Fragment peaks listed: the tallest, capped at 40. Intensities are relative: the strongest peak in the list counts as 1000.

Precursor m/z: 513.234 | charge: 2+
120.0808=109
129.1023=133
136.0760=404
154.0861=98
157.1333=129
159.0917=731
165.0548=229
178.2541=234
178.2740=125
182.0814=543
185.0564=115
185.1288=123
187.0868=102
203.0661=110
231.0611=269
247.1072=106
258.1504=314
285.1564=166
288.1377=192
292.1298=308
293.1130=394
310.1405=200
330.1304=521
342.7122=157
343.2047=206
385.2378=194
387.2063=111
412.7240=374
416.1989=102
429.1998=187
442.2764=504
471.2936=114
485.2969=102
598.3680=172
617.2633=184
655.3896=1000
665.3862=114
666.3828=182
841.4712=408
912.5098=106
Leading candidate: DDVVMGVQY (99%)
Monoisotopic mass: 1024.4535 Da | Matched intensity: 37% | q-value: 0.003 | Protein match: Squalene monooxygenase (SQLE, Q14534) | Measured neutral mass: 1024.453 Da | Residues the ladder does not order: M5-G6
Peak identities: imm. Y at 136.08; y1 at 182.08; a2 at 203.07; b2 at 231.06; int GVQ at 285.16; int VMG at 288.14; y2-H2O at 292.13; y2-NH3 at 293.11; y2 at 310.14; b3 at 330.13; int VVMG at 387.21; int MGVQ at 416.20; b4 at 429.20; b6 at 617.26

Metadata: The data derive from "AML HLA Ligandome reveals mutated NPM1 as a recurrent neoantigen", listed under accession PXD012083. The sample was taken from Homo sapiens. Sample details: clinical group: acute myeloid leukemia; extract: HLA-bound peptides (immunoprecipitation). Note that the peptides were measured with no protease digestion. The data were collected using HCD fragmentation.